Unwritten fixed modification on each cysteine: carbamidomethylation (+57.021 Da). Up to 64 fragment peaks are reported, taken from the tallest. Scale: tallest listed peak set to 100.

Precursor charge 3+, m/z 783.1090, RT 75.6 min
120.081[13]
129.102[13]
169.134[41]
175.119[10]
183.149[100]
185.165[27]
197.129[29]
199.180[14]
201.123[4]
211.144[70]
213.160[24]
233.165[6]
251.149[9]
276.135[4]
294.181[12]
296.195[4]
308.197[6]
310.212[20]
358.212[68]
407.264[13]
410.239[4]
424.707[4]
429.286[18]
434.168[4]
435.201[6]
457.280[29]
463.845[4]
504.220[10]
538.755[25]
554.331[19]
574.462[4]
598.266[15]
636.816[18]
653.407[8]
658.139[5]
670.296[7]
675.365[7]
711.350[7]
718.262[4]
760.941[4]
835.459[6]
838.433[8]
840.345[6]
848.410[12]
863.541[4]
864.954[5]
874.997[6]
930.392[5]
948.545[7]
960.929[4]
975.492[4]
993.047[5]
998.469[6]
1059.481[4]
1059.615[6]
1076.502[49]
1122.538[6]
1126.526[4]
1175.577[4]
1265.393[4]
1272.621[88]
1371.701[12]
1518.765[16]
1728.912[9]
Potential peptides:
- VLPIPVPIFVPVPMHLYCQK	high
PTMs: only the fixed ones
Elemental formula: C114H179N25O24S2
Calculated mass: 2346.2996 Da
Mass error: +2.4 ppm
Explained intensity: 55%
Cleavages seen: 12 of 19
Observed mass: 2346.305 Da
Order not fixed by the main ion series: V1-L2, I4-V6, P7-I8, P13-M14, C18-K20
Matched peaks: 435.201 -> y3, 598.266 -> y4, 711.350 -> y5, 848.410 -> y6, 424.707 -> y6^2, 1076.502 -> y8, 538.755 -> y8^2, 1175.577 -> y9, 1272.621 -> y10, 636.816 -> y10^2, 1371.701 -> y11, 1518.765 -> y12, 1728.912 -> y14, 864.954 -> y14^2, 213.160 -> b2, 310.212 -> b3, 129.102 -> y1-H2O, 1059.481 -> y8-NH3, 185.165 -> a2, 294.181 -> int PVP, 296.195 -> int VPV, 308.197 -> int PIP, 358.212 -> int PIF, 407.264 -> int PIPV, 457.280 -> int VPIF, 554.331 -> int PVPIF, 653.407 -> int PVPIFV, 675.365 -> int PVPMHL, 120.081 -> imm. F

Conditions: This one is from Homo sapiens. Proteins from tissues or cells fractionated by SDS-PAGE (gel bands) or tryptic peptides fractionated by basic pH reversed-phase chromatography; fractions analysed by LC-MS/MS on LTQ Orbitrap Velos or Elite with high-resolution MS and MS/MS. Recorded for this sample: clinical group: histologically normal; time: fetal; material: ovary; extract: basic reversed-phase peptide fractionation; method: basic reversed-phase fractionation, LTQ Orbitrap Elite; fraction: 05. Fragmented using HCD.